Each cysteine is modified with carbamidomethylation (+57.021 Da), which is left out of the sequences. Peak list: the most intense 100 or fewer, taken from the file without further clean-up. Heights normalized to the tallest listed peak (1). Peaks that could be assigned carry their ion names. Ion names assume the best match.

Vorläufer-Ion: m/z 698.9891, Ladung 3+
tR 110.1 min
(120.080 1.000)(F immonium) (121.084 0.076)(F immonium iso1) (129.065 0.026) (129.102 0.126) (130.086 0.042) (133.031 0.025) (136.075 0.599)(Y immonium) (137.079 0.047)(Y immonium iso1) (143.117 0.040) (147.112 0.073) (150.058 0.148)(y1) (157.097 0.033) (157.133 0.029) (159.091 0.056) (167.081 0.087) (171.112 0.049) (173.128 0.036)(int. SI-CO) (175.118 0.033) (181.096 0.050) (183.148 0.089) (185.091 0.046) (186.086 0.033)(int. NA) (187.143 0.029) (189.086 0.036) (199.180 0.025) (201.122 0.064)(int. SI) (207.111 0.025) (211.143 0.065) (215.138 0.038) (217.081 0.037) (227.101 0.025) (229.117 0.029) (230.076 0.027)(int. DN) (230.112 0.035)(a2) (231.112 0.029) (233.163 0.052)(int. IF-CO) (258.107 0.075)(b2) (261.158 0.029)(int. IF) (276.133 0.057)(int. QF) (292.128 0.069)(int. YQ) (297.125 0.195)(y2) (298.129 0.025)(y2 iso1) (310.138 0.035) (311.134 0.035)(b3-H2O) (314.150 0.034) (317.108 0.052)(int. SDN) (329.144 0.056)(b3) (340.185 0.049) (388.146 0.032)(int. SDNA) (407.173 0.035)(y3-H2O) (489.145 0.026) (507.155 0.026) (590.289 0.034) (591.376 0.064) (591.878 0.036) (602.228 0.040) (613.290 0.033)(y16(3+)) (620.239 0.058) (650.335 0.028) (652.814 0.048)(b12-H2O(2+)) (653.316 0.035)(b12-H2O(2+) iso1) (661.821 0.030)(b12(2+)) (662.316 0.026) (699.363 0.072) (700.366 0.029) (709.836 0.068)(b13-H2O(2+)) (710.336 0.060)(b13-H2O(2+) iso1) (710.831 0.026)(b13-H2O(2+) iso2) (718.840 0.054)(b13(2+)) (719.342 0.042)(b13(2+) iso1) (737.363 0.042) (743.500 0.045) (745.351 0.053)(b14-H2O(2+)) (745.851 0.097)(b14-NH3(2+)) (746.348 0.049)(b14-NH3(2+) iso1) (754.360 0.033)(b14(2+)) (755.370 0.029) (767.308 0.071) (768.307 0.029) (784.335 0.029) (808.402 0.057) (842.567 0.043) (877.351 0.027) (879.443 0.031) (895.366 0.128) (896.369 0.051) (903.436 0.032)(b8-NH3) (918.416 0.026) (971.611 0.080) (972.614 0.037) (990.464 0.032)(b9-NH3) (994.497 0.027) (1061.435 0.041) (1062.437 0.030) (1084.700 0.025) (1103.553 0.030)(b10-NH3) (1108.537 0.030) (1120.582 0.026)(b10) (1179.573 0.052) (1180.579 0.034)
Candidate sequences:
#1 QEAPPHIFSISDNAYQFM, probability 90%
Modifications: none | Error: -3.0 ppm | Intensity explained: 57% | Bonds covered: 8 of 17 | Stretches of unproven order: Q1-E2, P4-I10, S11-D12, Y15-Q16

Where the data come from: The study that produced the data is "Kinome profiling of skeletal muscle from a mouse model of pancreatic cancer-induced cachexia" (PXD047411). Sampled organism(s): Mus musculus. Experimental condition: strain: C57BL/6J; material: quadriceps muscle; extract: multiplexed kinase inhibitor bead enrichment. Enzyme used for proteolysis: trypsin. Note that the data were acquired on Q Exactive HF with HCD fragmentation.